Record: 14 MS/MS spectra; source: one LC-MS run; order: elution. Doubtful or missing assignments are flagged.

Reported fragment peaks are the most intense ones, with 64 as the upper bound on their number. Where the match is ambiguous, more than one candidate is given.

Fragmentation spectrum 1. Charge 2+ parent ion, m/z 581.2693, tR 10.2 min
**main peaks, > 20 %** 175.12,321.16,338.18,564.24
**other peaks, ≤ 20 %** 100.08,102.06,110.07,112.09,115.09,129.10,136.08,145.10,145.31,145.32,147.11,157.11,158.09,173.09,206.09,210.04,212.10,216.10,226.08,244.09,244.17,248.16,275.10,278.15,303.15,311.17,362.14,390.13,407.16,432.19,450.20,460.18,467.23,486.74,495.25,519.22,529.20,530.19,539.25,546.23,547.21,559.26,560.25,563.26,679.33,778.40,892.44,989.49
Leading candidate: no confident match
Neutral mass: 1160.524 Da

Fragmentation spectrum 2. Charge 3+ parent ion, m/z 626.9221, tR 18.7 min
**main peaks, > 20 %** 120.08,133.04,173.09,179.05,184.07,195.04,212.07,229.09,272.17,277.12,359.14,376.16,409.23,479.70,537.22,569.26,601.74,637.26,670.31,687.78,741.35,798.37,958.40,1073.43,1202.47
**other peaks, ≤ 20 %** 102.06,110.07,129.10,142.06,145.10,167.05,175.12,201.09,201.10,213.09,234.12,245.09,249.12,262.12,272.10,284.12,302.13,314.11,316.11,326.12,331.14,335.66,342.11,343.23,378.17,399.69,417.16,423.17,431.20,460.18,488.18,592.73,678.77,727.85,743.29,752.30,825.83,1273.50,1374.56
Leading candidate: unassigned
Neutral mass: 1877.744 Da

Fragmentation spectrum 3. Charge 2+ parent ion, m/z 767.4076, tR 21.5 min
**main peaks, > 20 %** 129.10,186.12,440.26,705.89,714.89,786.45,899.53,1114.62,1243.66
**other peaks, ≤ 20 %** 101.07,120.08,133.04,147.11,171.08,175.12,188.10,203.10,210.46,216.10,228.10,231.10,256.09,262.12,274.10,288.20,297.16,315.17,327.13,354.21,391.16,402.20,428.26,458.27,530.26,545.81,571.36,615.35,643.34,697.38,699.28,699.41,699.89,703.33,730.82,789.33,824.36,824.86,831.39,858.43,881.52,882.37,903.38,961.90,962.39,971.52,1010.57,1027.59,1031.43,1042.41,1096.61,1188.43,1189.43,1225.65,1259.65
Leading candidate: no reliable match
Neutral mass: 1532.801 Da

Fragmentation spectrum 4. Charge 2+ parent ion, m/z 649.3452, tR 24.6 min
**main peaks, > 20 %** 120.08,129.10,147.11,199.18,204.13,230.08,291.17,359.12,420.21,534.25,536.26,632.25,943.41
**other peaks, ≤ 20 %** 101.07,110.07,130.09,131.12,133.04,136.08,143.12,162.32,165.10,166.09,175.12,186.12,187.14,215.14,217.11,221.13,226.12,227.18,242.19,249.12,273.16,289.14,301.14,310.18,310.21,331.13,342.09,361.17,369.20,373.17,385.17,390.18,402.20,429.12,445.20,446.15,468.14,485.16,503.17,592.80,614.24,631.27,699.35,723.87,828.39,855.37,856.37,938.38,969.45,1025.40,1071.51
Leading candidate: ILKDEGNAFYK [almost certain, 98%]
Modified residues: none; Intensity explained: 44%; Cleavages seen: 7 of 10; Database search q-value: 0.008; From protein: Tetratricopeptide repeat protein 9C-like (LOC116291574, A0A6P8HFN3); Position in protein: 35-45; Neutral mass: 1296.676 Da; Stretches of unproven order: G6-F9
Peak identities: 120.08 -> immonium F | 129.10 -> y1-H2O | 130.09 -> y1-NH3 | 136.08 -> immonium Y | 147.11 -> y1 | 199.18 -> a2 | 227.18 -> b2 | 291.17 -> b5-H2O(2+) | 310.18 -> y2 | 373.17 -> int. KDE | 390.18 -> int. GNAF | 536.26 -> y9(2+) | 592.80 -> y10(2+) | 699.35 -> y6 | 828.39 -> y7 | 943.41 -> y8 | 1071.51 -> y9

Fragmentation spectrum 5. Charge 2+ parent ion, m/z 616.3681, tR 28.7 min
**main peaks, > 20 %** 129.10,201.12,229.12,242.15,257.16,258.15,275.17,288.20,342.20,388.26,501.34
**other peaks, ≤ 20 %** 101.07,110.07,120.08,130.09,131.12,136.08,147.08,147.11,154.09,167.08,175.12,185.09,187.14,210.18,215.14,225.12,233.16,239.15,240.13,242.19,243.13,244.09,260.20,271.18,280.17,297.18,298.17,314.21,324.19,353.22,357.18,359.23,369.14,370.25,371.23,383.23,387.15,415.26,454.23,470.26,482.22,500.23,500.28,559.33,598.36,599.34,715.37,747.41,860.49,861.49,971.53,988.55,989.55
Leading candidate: no peptide assigned
Neutral mass: 1230.722 Da

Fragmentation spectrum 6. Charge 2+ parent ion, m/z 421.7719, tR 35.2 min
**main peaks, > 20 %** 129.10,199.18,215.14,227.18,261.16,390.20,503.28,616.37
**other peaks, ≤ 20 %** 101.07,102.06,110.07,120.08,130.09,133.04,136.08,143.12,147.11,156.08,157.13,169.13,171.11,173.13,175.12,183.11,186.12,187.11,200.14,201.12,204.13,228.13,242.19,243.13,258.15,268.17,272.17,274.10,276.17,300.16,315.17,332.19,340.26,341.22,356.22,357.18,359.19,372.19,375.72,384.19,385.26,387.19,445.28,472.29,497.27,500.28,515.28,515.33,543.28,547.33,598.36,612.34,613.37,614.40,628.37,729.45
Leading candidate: LIILEGGK [almost certain, 98%]
Modified residues: none; Intensity explained: 73%; Cleavages seen: 7 of 7; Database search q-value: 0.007; From protein: Gelsolin, cytoplasmic-like (LOC116290617, A0A6P8HEW3); Position in protein: 490-497; Neutral mass: 841.529 Da; Stretches of unproven order: none
Peak identities: 102.06 -> immonium E | 129.10 -> y1-H2O | 130.09 -> y1-NH3 | 147.11 -> y1 | 186.12 -> y2-H2O | 187.11 -> y2-NH3 | 199.18 -> a2 | 204.13 -> y2 | 215.14 -> int. LE-CO | 227.18 -> b2 | 243.13 -> int. LE | 261.16 -> y3 | 300.16 -> int. LEG | 340.26 -> b3 | 356.22 -> int. ILE | 357.18 -> int. LEGG | 372.19 -> y4-H2O | 390.20 -> y4 | 503.28 -> y5 | 598.36 -> y6-H2O | 616.37 -> y6 | 729.45 -> y7

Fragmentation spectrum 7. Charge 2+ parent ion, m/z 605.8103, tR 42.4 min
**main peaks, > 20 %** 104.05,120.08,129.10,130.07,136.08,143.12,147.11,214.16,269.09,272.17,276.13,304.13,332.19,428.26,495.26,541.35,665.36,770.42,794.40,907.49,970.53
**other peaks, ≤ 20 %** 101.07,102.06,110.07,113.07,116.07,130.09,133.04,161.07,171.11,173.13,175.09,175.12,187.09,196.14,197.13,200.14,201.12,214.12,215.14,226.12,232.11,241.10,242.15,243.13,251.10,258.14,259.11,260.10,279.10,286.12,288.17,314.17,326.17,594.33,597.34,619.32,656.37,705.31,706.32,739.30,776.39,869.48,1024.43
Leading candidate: unknown
Neutral mass: 1209.606 Da

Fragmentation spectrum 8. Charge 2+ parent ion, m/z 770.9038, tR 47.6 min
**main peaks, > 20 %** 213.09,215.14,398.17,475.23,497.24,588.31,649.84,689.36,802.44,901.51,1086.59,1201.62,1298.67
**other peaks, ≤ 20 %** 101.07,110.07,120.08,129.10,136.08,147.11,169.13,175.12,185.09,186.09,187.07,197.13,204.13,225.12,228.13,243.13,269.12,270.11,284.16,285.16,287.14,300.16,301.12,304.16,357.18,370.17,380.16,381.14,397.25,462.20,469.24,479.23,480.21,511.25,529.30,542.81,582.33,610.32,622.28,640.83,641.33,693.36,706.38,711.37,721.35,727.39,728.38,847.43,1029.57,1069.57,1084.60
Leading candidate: unassigned
Neutral mass: 1539.793 Da

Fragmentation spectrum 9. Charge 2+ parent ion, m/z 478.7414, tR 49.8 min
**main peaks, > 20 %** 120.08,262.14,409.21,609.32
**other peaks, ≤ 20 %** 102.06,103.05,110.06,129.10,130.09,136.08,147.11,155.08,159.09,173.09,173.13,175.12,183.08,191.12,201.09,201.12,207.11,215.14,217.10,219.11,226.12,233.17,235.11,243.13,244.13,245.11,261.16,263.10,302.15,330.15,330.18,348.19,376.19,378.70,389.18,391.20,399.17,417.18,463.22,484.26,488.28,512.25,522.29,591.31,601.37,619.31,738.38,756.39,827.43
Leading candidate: EAFSLFDK [almost certain, 98%]
Modified residues: none; Intensity explained: 89%; Cleavages seen: 7 of 7; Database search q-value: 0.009; Neutral mass: 955.468 Da; Stretches of unproven order: none
Peak identities: 102.06 -> a1 | 120.08 -> immonium F | 129.10 -> y1-H2O | 130.09 -> y1-NH3 | 147.11 -> y1 | 173.09 -> a2 | 173.13 -> int. SL-CO | 183.08 -> b2-H2O | 191.12 -> int. AF-CO | 201.09 -> b2 | 201.12 -> int. SL | 207.11 -> int. FS-CO | 217.10 -> int. FS-H2O | 219.11 -> int. AF | 233.17 -> int. LF-CO | 235.11 -> int. FS | 244.13 -> y2-H2O | 245.11 -> y2-NH3 | 261.16 -> int. LF | 262.14 -> y2 | 263.10 -> int. FD | 330.15 -> b3-H2O | 330.18 -> int. FSL-H2O | 348.19 -> int. FSL | 376.19 -> int. LFD | 378.70 -> y6(2+) | 391.20 -> y3-H2O | 409.21 -> y3 | 417.18 -> b4-H2O | 463.22 -> int. SLFD | 522.29 -> y4 | 591.31 -> y5-H2O | 609.32 -> y5 | 738.38 -> y6-H2O | 756.39 -> y6 | 827.43 -> y7

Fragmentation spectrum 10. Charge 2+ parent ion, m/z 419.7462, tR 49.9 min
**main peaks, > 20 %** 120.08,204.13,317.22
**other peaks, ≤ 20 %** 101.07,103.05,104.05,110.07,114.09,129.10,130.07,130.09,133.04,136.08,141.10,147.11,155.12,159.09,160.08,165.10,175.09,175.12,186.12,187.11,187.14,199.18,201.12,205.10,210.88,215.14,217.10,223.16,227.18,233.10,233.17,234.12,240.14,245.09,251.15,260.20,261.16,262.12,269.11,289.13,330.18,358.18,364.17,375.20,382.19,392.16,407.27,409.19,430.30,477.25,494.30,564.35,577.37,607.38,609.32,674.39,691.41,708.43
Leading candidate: FNFIIGK [highly likely, 95%]
Modified residues: none; Intensity explained: 71%; Cleavages seen: 6 of 6; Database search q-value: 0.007; From protein: Aminoacyl tRNA synthase complex-interacting multifunctional protein 1-like (LOC116293094, A0A6P8HMZ3); Position in protein: 202-208; Neutral mass: 837.478 Da; Stretches of unproven order: none
Peak identities: 120.08 -> immonium F | 129.10 -> y1-H2O | 130.09 -> y1-NH3 | 147.11 -> y1 | 186.12 -> y2-H2O | 187.11 -> y2-NH3 | 199.18 -> int. II-CO | 204.13 -> y2 | 227.18 -> int. II | 233.17 -> int. FI-CO | 234.12 -> a2 | 245.09 -> b2-NH3 | 261.16 -> int. FI | 262.12 -> b2 | 317.22 -> y3 | 375.20 -> int. NFI | 392.16 -> b3-NH3 | 409.19 -> b3 | 430.30 -> y4 | 577.37 -> y5 | 674.39 -> y6-NH3 | 691.41 -> y6

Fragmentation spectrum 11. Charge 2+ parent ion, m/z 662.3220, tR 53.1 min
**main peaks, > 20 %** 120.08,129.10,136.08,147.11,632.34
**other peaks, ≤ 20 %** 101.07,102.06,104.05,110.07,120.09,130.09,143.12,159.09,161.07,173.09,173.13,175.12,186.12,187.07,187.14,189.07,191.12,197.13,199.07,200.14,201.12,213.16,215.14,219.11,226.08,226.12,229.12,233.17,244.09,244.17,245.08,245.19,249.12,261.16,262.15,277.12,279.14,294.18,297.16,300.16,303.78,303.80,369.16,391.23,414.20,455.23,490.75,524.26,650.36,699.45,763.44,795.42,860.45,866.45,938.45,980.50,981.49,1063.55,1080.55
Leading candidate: ENVDASALMFAR [highly likely, 90%]
Modified residues: none; Intensity explained: 27%; Cleavages seen: 6 of 11; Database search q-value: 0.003; From protein: Titin-like isoform X3 (LOC116288075, A0A6P8HDK5); Position in protein: 1077-1088; Neutral mass: 1322.629 Da; Stretches of unproven order: E1-N2, S6-L8, M9-A11
Peak identities: 102.06 -> a1 | 104.05 -> immonium M | 120.08 -> immonium F | 175.12 -> y1 | 226.08 -> b2-H2O | 244.09 -> b2 | 524.26 -> y4 | 795.42 -> y7 | 866.45 -> y8 | 981.49 -> y9 | 1080.55 -> y10

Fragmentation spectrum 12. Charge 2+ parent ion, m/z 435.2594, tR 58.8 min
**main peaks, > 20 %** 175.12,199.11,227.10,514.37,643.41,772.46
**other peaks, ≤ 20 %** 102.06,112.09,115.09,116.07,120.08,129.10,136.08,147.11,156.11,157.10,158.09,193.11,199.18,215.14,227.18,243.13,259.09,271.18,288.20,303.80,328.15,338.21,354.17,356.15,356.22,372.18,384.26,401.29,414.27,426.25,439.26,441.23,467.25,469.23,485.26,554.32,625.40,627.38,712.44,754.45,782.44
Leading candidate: EELPLIR [more likely than not, 65%]
Neutral mass: 868.504 Da
Peak identities: 102.06 -> a1 | 112.09 -> immonium R-NH3 | 158.09 -> y1-NH3 | 175.12 -> y1 | 259.09 -> b2 | 271.18 -> y2-NH3 | 288.20 -> y2 | 354.17 -> b3-H2O | 372.18 -> b3 | 384.26 -> y3-NH3 | 401.29 -> y3 | 426.25 -> prec-H2O(2+) | 441.23 -> a4 | 469.23 -> b4

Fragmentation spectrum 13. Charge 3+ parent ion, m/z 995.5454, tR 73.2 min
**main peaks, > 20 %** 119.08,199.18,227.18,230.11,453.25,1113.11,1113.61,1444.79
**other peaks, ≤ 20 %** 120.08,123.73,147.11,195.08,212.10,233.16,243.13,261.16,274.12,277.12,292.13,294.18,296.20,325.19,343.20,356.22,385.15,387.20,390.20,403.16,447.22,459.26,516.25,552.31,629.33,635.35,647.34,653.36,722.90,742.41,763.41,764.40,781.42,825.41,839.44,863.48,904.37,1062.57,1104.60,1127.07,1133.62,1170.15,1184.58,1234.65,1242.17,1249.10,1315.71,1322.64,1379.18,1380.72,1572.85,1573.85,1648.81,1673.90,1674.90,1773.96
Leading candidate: none found
Neutral mass: 2983.614 Da

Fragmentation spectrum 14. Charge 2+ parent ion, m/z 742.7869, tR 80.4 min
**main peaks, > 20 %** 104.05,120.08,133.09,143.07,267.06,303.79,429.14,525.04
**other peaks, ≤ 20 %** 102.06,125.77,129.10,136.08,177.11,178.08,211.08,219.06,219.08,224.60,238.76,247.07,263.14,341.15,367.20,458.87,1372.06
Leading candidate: unknown
Neutral mass: 1483.559 Da

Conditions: organism=Actinia fragacea. Sample conditions: extract: SDT buffer protein extract, trypsin digest. The protein sample was treated with trypsin for digestion. Acquired on Q Exactive HF with HCD.